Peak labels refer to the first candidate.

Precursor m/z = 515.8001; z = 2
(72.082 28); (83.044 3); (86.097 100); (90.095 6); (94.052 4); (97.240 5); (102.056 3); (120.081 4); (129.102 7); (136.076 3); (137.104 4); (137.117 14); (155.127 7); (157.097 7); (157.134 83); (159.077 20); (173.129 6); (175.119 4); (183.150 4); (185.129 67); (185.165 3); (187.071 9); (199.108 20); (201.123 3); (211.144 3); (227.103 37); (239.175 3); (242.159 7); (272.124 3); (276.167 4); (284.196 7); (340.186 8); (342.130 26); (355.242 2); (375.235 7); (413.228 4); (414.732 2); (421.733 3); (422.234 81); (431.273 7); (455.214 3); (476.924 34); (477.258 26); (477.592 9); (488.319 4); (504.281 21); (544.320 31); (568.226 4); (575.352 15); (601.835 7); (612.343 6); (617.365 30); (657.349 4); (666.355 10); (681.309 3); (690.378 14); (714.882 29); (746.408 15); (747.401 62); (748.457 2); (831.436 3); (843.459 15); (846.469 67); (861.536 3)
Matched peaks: 86.097 L/I immonium, 157.134 a2, 846.469 y8, 185.129 b2, 747.401 y7, 72.082 V immonium, 575.352 y5, 690.378 y6, 157.097 int VG, 284.196 b3, 375.235 y3, 129.102 int VG-CO, 173.129 int SL-CO, 276.167 y2, 175.119 y1, 488.319 y4, 272.124 int VGD, 201.123 int SL, 414.732 y8-H2O^2
Peptide call: AIVGDSLVTR
Probability: 0.99
Runners-up: none found
Mods: none; Elemental formula: C44H79N13O15; Error: +3.7 ppm; Intensity explained: 47%; Bonds covered: 8 of 9; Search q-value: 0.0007; Source protein: Uncharacterized protein, isoform B (Dmel\CG7737, A0A0B4LET0); Observed mass: 1029.586 Da

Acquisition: The material is from Drosophila melanogaster. Sample details: strain: S2R+; material: cells; silac mix: Hakai knockdown (heavy) vs lacZ control knockdown (light), forward. Digestion was done with trypsin. Recorded with HCD fragmentation (instrument: Q Exactive Plus).